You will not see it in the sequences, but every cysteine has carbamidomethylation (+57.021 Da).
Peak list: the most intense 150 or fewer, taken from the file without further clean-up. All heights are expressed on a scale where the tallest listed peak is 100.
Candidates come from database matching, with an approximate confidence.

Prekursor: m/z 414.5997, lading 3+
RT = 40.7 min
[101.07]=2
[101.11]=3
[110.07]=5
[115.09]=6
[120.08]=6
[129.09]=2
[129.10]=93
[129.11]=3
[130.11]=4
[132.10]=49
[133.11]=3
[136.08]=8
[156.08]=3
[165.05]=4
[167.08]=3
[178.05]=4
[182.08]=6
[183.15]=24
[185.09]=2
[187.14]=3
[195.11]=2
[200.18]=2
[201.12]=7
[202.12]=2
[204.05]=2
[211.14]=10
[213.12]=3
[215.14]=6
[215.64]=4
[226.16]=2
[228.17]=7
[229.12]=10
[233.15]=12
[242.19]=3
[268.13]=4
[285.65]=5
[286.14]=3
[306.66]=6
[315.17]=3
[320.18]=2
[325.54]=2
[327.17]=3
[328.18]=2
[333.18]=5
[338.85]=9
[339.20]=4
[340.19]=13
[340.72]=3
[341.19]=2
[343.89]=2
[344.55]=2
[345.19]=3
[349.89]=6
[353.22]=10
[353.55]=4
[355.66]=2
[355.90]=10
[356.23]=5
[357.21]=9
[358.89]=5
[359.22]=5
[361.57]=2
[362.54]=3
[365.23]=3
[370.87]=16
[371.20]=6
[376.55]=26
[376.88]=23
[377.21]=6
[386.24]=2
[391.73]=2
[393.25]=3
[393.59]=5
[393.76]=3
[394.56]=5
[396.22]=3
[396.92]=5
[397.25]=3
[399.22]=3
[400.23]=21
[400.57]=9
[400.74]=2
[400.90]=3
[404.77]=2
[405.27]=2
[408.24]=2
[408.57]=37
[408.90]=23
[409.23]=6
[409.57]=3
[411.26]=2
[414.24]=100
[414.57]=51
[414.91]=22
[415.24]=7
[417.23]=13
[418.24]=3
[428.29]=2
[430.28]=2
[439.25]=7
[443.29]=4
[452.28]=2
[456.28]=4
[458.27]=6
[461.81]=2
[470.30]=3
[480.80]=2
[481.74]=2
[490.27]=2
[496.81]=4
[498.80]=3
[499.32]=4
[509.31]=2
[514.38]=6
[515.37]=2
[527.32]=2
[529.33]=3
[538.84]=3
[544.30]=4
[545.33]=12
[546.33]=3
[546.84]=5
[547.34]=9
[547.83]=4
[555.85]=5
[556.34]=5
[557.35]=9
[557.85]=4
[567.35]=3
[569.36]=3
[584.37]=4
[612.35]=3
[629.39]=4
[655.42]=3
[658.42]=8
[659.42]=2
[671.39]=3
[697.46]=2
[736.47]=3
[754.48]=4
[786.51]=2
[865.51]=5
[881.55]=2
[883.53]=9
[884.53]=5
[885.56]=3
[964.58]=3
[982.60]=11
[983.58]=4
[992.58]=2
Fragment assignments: 101.11 [a(1)]; 132.10 [y(1)]; 133.11 [y(1) isotope]; 200.18 [a(2)]; 211.14 [b(2)-NH3]; 215.14 [y(2)-H2O]; 228.17 [b(2)]; 233.15 [y(2)]; 268.13 [internal PST-H2O]; 286.14 [internal PST]; 320.18 [y(3)]; 328.18 [internal VEV]; 339.20 [b(3)-H2O]; 340.19 [b(3)-NH3]; 340.72 [b(6)-NH3++]; 357.21 [b(3)]; 393.76 [y(7)++]; 399.22 [y(4)-H2O]; 404.77 [b(7)-NH3++]; 405.27 [b(7)-NH3++ isotope]; 417.23 [y(4)]; 418.24 [y(4) isotope]; 428.29 [a(4)]; 439.25 [b(4)-NH3]; 443.29 [y(8)++]; 456.28 [b(4)]; 461.81 [b(8)++]; 470.30 [internal EVKI]; 496.81 [b(9)-NH3++]; 527.32 [y(5)-H2O]; 545.33 [y(5)]; 546.33 [y(5) isotope]; 546.84 [b(10)-H2O++]; 547.34 [b(10)-NH3++]; 555.85 [b(10)++]; 557.35 [y(10)++]; 557.85 [y(10)++ isotope]; 567.35 [b(5)-NH3]; 584.37 [b(5)]; 658.42 [y(6)]; 659.42 [y(6) isotope]; 697.46 [b(6)]; 786.51 [y(7)]
Proposed peptide: KVEVKIKPSTL [secure, 99%]
Intensity explained: 24%
Organism: Homo sapiens

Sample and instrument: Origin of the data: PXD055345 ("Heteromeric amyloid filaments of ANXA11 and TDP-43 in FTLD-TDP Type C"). The sample was obtained from Homo sapiens. Sample details: material: prefrontal cortex, sarkosyl-insoluble filament extract; clinical group: FTLD-TDP type C; extract: sarkosyl-insoluble, chymotrypsin digest; fraction: 3. Digestion: chymotrypsin. MS2 spectra: HCD, acquired on Q Exactive Plus.